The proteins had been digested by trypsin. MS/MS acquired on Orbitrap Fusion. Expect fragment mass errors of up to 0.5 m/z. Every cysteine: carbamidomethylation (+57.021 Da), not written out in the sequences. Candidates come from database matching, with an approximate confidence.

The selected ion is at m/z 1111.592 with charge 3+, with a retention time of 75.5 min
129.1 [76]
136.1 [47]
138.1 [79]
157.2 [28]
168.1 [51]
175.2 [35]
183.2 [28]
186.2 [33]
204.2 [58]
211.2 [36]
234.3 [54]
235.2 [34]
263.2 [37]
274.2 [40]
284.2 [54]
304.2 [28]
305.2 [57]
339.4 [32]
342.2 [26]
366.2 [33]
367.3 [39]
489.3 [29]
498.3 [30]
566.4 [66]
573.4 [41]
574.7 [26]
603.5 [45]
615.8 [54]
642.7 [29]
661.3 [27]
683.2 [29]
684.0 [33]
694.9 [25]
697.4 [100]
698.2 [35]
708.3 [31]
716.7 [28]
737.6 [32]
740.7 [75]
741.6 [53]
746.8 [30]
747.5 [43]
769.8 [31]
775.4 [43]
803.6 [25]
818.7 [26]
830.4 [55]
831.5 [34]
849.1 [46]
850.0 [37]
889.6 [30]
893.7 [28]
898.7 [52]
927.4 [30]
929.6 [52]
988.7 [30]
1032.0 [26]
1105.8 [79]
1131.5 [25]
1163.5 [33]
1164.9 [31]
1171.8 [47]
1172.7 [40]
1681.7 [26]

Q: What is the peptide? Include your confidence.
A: KNPREDYLDVYVFGVGPLVNQVNINALASK
Estimated probability: 99%

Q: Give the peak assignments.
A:
Y immonium 136.1
y2+ 234.3
b5-H2O++ 304.2
y3+ 305.2
y5+ 489.3
b9++ 566.4
y6+ 603.5
b11++ 697.4
y7+ 716.7
y15++ 769.8
y8+ 830.4
y8+ 13C 831.5
b14++ 849.1
b15-H2O++ 889.6
b15++ 898.7
b16++ 927.4
y9+ 929.6
a8+ 988.7
b18++ 1032.0
p-H2O+++ 1105.8
b9+ 1131.5
y11+ 1171.8
y11+ 13C 1172.7